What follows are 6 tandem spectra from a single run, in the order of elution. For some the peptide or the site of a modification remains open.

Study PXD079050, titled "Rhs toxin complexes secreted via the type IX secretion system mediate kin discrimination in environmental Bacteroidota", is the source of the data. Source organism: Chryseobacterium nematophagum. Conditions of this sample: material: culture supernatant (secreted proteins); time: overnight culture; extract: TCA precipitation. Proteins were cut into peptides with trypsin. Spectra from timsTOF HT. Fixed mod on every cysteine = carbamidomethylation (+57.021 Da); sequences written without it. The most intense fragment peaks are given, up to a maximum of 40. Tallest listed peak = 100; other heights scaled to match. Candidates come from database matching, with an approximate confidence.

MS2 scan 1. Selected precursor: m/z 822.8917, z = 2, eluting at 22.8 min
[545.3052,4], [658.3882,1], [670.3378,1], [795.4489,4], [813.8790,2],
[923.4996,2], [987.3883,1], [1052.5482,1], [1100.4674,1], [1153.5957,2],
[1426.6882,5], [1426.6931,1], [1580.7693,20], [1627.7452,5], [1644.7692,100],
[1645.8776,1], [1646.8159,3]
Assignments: y4 at 545.3052, y5 +L at 658.3882, y6 +H at 795.4489, y7 +Q at 923.4996, y8 +E at 1052.5482, y9 +T at 1153.5957, y11²⁺ +GE at 670.3378, y12 +S at 1426.6931, b9 at 987.3883, b10 +L at 1100.4674, parent-H2O²⁺ at 813.8790, parent at 1644.7692
Leading candidate: AM[Oxidation]SGETEQHLQLER
Estimated probability: 0.90
Theoretical neutral mass: 1643.7573 Da | Share of listed intensity explained: 78% | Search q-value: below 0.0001 | Stretches of unproven order: A1-M2, G4-E5, Q11-R14

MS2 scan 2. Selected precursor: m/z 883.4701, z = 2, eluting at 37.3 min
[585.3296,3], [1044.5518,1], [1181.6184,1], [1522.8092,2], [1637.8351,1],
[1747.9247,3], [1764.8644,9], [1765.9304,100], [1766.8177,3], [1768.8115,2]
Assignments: y9 at 1044.5518, y10 +H at 1181.6184, y13 +IID at 1522.8092, y14 +D at 1637.8351, b5 at 585.3296, parent at 1765.9304
Leading candidate: KDIIDHCPSLEIIGR
Estimated probability: 0.90
Theoretical neutral mass: 1764.9193 Da | Share of listed intensity explained: 87% | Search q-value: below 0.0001 | Stretches of unproven order: I3-D5, C7-R15

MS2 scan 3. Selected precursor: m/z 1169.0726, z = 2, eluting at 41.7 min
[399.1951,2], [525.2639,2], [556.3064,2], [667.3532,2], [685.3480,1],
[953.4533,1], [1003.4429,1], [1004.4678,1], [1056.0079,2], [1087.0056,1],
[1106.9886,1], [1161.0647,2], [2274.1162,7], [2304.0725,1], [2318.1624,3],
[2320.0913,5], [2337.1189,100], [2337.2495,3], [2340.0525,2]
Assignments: y4 at 525.2639, b5 at 556.3064, b6 +E at 685.3480, b6-H2O at 667.3532, b19-H2O²⁺ at 1087.0056, parent at 2337.1189
Leading candidate: INTNLEGEM[Oxidation]LNSMVHLYQSK
Estimated probability: 0.30
Alternatives: INTNLEGEMLNSM[Oxidation]VHLYQSK (confidence 0.30)
The doubt is over which residue is modified.

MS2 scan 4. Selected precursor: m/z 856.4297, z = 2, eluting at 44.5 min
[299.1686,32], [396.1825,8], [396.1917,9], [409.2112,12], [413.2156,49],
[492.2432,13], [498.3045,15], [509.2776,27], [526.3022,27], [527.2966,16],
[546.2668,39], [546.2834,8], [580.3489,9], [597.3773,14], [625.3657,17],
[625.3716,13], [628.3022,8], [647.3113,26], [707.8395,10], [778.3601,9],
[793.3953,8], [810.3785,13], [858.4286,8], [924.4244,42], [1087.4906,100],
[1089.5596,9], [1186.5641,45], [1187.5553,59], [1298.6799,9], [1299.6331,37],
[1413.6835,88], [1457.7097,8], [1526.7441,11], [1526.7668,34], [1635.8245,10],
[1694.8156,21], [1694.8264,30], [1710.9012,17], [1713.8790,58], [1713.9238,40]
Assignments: y3 +FDK at 409.2112, y4 +H at 546.2668, y5 +T at 647.3113, y6 +Y at 810.3785, y7 +N at 924.4244, y8 +Y at 1087.4906, y9 +V at 1186.5641, y10 +I at 1299.6331, y11 +N at 1413.6835, y12 +I at 1526.7668, b3 +NAI at 299.1686, b4 +N at 413.2156, b5 +I at 526.3022, b6 +V at 625.3657, b4-NH3 at 396.1917, b5-NH3 at 509.2776, a5 at 498.3045, a6 at 597.3773
Leading candidate: NAINIVYNYTHFDK
Estimated probability: 0.99
Theoretical neutral mass: 1710.8366 Da | Share of listed intensity explained: 62% | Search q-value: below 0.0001 | Species: Chryseobacterium nematophagum | Stretches of unproven order: N1-A2, F12-K14

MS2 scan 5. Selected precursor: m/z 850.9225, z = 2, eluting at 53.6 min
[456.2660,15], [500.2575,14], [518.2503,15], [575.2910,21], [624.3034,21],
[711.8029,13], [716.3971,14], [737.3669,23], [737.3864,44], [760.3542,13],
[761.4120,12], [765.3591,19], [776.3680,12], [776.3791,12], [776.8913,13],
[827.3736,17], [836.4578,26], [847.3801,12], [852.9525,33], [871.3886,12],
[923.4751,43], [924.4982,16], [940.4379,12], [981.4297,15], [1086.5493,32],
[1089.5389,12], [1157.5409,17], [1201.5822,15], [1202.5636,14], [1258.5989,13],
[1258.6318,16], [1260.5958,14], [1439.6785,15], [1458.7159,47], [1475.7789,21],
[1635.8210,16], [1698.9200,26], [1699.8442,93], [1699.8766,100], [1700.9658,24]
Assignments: y5 at 624.3034, y6 +L at 737.3864, y7 +V at 836.4578, y8 +S at 923.4751, y9 +Y at 1086.5493, y10 +D at 1201.5822, y11 +G at 1258.5989, y13 +SL at 1458.7159, b7-H2O at 760.3542, b8-H2O at 847.3801
Leading candidate: EISLGDYSVLDFQSK
Estimated probability: 0.99
Theoretical neutral mass: 1699.8305 Da | Share of listed intensity explained: 29% | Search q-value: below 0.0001 | Stretches of unproven order: E1-I2, S3-L4, D11-K15

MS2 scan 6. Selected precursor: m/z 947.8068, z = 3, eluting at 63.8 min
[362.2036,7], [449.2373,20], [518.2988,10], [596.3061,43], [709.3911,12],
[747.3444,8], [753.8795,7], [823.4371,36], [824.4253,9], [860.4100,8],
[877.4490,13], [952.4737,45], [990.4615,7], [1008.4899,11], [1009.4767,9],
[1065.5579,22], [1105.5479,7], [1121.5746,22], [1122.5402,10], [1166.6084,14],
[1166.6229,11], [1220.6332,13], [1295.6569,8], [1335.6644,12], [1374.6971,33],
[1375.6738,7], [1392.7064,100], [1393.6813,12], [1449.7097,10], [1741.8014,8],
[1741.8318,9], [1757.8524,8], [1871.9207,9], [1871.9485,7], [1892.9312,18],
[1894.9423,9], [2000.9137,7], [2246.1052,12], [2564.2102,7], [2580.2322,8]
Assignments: y3 +NTK at 362.2036, y4 +S at 449.2373, y5 +F at 596.3061, y6 +I at 709.3911, y7 +N at 823.4371, y8 +E at 952.4737, y9 +L at 1065.5579, y10 +T at 1166.6084, y11 +E at 1295.6569, y12 +P at 1392.7064, y13²⁺ +N at 753.8795, b5 at 518.2988, b9 at 877.4490, b10 +M at 1008.4899, b11 +L at 1121.5746, b12 +V at 1220.6332, b13 +D at 1335.6644, b14 +N at 1449.7097, b21 at 2246.1052, y12-H2O at 1374.6971, y12-NH3 at 1375.6738, y24-NH3 at 2564.2102, b9-NH3 at 860.4100, b18-H2O at 1871.9207
Leading candidate: LFLGSSTGNMLVDNPETLENIFSNTK
Estimated probability: 0.99
Theoretical neutral mass: 2840.3902 Da | Share of listed intensity explained: 77% | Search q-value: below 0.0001 | Stretches of unproven order: L1-S5, S6-N9, N24-K26